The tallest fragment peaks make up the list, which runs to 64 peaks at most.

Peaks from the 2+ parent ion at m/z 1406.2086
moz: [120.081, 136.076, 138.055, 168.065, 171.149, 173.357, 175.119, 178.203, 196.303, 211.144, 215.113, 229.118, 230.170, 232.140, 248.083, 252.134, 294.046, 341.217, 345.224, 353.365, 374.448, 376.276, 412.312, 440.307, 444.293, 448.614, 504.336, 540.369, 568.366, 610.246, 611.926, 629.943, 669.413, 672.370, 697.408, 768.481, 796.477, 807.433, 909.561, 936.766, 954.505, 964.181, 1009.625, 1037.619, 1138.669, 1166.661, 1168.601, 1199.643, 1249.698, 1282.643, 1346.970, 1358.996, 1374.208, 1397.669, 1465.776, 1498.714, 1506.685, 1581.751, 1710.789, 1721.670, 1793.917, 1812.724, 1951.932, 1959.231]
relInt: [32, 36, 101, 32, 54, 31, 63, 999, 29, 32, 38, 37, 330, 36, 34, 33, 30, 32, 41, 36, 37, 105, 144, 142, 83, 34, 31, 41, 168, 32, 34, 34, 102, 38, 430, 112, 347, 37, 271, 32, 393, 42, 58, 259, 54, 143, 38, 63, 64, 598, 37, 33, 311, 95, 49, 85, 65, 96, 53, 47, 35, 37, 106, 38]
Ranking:
* (tmt)-PIQEVLQEM(ox)TDGGVDFSFEVIGR	almost certain
Error: +1.0 ppm
Bonds covered: 17 of 22
Protein: Alcohol dehydrogenase 1 (Adh1, P00329)
Location: 250-272
Species: Mus musculus
Peak labels:
| m/z | ion |
|---|---|
| 1282.643 | y12 |
| 697.408 | b4 |
| 954.505 | y8 |
| 796.477 | b5 |
| 230.170 | tag ion |
| 1374.208 | prec-CH4SO++ |
| 909.561 | b6 |
| 1037.619 | b7 |
| 568.366 | b3 |
| 412.312 | a2 |
| 1166.661 | b8 |
| 440.307 | b2 |
| 768.481 | a5 |
| 1951.932 | y18-CH4SO |
| 669.413 | a4 |
| 1581.751 | y15-CH4SO |
| 1397.669 | y13 |
| 1498.714 | y14 |
| 444.293 | y4 |
| 1249.698 | b9-CH4SO |
| 175.119 | y1 |
| 1009.625 | a7 |
| 1138.669 | a8 |
| 1710.789 | y16-CH4SO |
| 1465.776 | b11-CH4SO |
| 540.369 | a3 |
| 345.224 | y3 |
| 215.113 | y2-NH3 |
| 1168.601 | y10 |
| 807.433 | y7 |
| 229.118 | EV internal |
| 232.140 | y2 |
| 1793.917 | b15-CH4SO |
| 341.217 | VLQ internal |
| 120.081 | imm(F) |

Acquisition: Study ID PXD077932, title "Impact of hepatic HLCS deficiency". Sample: Mus musculus. Sample conditions: run type: fraction series; material: liver; genotype: Hlcs floxed; time: 24 h fasted; tmt mix: eGFP-injected control and iCre-injected Hlcs liver knockout; fraction: 1. Enzyme used for proteolysis: trypsin. The peptide ions were fragmented by HCD; the mass spectrometer was Orbitrap Fusion Lumos.